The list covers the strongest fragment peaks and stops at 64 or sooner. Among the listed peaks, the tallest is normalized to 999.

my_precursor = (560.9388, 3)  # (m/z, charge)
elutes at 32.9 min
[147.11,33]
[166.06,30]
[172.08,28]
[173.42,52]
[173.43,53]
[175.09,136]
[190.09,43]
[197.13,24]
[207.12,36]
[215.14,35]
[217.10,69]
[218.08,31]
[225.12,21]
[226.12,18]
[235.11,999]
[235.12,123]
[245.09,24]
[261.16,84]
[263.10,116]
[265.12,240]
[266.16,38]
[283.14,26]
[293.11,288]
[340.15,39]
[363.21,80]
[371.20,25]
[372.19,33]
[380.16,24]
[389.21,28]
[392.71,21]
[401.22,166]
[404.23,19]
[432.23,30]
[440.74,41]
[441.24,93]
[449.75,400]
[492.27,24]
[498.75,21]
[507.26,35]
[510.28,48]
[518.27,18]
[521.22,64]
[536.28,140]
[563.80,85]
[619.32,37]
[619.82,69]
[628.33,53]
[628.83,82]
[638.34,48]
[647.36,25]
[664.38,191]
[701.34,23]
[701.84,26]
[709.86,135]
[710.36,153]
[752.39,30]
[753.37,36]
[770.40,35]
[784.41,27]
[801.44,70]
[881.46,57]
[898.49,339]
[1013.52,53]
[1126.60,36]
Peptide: DFYELDPHKFQNK (almost certain)
Mods: none | Molecular formula: C78H109N19O23 | Intensity explained: 83% | Backbone bonds with an ion: 11 of 12 | Taxon: Salmo salar | Precursor neutral mass: 1679.795 Da | Order taken from the database: D1-F2
Identified fragments: 235.11 (a2), 449.75 (y7^2), 898.49 (y7), 293.11 (internal YE), 265.12 (internal YE-28), 664.38 (y5), 401.22 (y6^2), 710.36 (y11^2 M+1), 536.28 (y4), 709.86 (y11^2), 235.12 (internal PH), 263.10 (b2), 441.24 (y7-17^2), 563.80 (y9^2), 261.16 (y2), 363.21 (internal PHK), 801.44 (y6), 521.22 (internal YELD), 881.46 (y7-17), 1013.52 (y8), 628.33 (y10^2), 510.28 (internal PHKF), 638.34 (internal PHKFQ), 266.16 (internal HK), 619.32 (y10-18^2), 1126.60 (y9), 207.12 (internal PH-28), 507.26 (y8^2), 147.11 (y1), 372.19 (y3-17), 752.39 (internal PHKFQN), 389.21 (y3), 784.41 (y6-17), 701.84 (y11-17^2 M+1), 371.20 (y3-18), 647.36 (y5-17), 245.09 (b2-18), 701.34 (y11-17^2), 498.75 (y8-17^2), 392.71 (y6-17^2), 404.23 (internal KFQ), 518.27 (y4-18)

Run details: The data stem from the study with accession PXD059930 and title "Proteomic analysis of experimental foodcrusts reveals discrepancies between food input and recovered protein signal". Foodcrust extracted in 6 M GuHCl, reduced/alkylated (TCEP/CAA), SP3 bead clean-up, trypsin digestion, C18 ZipTip desalting; nanoLC C18 on Orbitrap Fusion, positive mode DDA top12, HCD. Protein cleavage by trypsin. Instrument: Orbitrap Fusion, HCD.